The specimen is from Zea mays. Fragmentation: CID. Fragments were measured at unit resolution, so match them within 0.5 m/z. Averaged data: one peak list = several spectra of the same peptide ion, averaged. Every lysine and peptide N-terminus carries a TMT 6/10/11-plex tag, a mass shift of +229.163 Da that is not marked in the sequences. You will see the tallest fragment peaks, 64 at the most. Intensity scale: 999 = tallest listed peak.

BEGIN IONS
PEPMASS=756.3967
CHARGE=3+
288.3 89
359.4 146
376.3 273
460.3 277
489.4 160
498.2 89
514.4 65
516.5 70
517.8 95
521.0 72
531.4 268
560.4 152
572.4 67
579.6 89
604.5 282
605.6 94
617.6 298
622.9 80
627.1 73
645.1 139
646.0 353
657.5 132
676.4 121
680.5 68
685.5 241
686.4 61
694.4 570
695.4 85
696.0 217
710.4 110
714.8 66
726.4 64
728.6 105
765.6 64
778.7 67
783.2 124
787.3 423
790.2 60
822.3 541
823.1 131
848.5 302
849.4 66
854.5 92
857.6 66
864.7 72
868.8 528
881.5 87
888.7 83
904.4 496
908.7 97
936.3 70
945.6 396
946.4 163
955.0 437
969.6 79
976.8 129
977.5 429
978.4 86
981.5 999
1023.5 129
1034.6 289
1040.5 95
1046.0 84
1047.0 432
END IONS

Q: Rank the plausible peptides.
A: VENLYEGPLDDVYATAIR
Chance of being right: 0.99

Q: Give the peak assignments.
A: [(288.3, "y2"), (359.4, "y3"), (460.3, "y4"), (514.4, "y5-NH3"), (531.4, "y5"), (572.4, "b3"), (617.6, "y11^2"), (622.9, "b9^2"), (646.0, "y12^2"), (657.5, "a4"), (676.4, "y6-H2O"), (680.5, "b10^2"), (685.5, "b4"), (686.4, "b4 M+1"), (694.4, "y6"), (695.4, "y6 M+1"), (710.4, "y13^2"), (787.3, "b12^2"), (848.5, "b5 or y15^2"), (868.8, "b13^2"), (904.4, "b14^2"), (955.0, "b15^2"), (977.5, "b6"), (978.4, "b6 M+1"), (981.5, "b16-H2O^2"), (1023.5, "y9"), (1034.6, "b7"), (1047.0, "b17^2")]

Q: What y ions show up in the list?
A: y2, y3, y4, y5, y6, y9, y11, y12 and y13.

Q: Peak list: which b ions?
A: b3, b4, b6, b7, b9, b10, b12, b13, b14, b15 and b17.